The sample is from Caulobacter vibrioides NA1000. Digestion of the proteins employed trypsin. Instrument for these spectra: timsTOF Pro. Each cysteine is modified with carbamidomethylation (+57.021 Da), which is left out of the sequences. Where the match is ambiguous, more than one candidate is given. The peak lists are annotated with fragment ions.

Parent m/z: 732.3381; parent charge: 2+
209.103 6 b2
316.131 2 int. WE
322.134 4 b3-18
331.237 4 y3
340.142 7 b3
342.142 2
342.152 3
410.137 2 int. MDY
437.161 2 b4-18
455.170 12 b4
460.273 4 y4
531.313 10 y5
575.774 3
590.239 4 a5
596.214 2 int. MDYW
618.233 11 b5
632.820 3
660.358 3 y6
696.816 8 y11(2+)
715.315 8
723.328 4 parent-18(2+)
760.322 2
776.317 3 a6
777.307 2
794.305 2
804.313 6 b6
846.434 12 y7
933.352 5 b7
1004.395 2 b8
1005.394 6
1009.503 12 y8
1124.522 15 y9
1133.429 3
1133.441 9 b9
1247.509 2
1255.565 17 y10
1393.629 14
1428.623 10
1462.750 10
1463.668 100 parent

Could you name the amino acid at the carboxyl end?
Lysine, K.

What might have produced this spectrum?
AHMDYWEAELAK (almost certain, 99%)

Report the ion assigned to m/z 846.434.
m/z 846.434 is due to y7, that is, the last 7 residues (WEAELAK), charge 1+.

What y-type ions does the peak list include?
y3, y4, y5, y6, y7, y8, y9, y10 and y11.

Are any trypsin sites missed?
Zero missed sites.